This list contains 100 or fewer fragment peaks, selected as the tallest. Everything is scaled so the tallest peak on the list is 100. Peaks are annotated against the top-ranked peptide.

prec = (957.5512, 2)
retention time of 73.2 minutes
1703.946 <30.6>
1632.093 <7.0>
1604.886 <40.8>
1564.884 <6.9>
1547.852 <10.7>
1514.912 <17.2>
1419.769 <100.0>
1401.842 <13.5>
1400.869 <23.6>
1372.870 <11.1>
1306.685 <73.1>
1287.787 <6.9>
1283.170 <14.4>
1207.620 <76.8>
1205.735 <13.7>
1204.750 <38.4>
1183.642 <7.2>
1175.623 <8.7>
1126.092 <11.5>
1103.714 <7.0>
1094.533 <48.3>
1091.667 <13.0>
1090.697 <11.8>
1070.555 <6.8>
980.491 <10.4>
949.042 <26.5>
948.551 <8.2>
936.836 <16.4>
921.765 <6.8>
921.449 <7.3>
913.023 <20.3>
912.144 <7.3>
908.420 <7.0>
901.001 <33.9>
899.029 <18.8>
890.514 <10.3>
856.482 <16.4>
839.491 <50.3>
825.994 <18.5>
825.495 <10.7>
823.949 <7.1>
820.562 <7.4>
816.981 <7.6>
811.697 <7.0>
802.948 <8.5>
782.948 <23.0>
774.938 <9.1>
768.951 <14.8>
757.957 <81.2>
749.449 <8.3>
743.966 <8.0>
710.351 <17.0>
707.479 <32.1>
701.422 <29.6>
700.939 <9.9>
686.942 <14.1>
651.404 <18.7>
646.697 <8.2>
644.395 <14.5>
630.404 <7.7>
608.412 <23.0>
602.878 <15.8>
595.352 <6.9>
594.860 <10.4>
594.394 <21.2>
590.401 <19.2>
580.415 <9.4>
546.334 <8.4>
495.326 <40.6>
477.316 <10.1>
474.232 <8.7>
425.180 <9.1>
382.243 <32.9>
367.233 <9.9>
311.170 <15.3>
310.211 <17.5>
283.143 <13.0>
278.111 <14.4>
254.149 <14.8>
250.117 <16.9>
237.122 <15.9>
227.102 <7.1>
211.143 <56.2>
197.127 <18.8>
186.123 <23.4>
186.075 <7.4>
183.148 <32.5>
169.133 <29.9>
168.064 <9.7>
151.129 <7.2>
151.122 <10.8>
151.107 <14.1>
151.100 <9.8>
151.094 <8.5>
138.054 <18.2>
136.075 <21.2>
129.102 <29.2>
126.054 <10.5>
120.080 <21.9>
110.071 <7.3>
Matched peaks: y(2) (237.122), y(6) (710.351), y(8) (980.491), y(9) (1094.533), y(10) (1207.620), y(11) (1306.685), y(12) (1419.769), y(13) (1547.852), y(14) (1604.886), y(14)++ (802.948), y(15) (1703.946), y(16)++ (901.001), b(2) (211.143), b(3) (310.211), b(4) (367.233), b(5) (495.326), b(6) (608.412), b(7) (707.479), b(8) (820.562), b(10) (1090.697), b(11) (1204.750), b(11)++ (602.878), b(12)++ (651.404), b(13) (1400.869), b(13)++ (700.939), b(14) (1514.912), b(14)++ (757.957), b(15)++ (839.491), b(16)++ (913.023), b(5)-H2O (477.316), b(6)-H2O (590.401), b(14)-NH3++ (749.449), a(2) (183.148), a(6) (580.415), a(13) (1372.870), prec-H2O++ (948.551), prec-NH3++ (949.042), PV-CO internal (169.133), GK internal (186.123), PV internal (197.127), NY-CO internal (250.117), PVG internal (254.149), NY internal (278.111), NPV internal (311.170), PVGK internal (382.243), NYF internal (425.180), PVNY internal (474.232), PVGKLV internal (594.394), imm F (120.080), imm Y (136.075)
First choice: IPVGKLVLNRNPVNYFA
ID confidence: 99%
Other candidates: none
Calculated mass: 1913.0887 Da
Intensity explained: 70%
Cleavages seen: 16 of 16
Neutral mass: 1913.088 Da

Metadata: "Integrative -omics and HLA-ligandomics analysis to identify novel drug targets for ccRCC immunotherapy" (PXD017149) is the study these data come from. The sample under study is from Homo sapiens. Recorded for this sample: material: tumor tissue; clinical group: clear cell renal cell carcinoma; extract: HLA class II peptides (Tü39 and L243 immunoprecipitation). Enzyme: none (no digestion step). MS/MS on LTQ Orbitrap, fragmentation by HCD.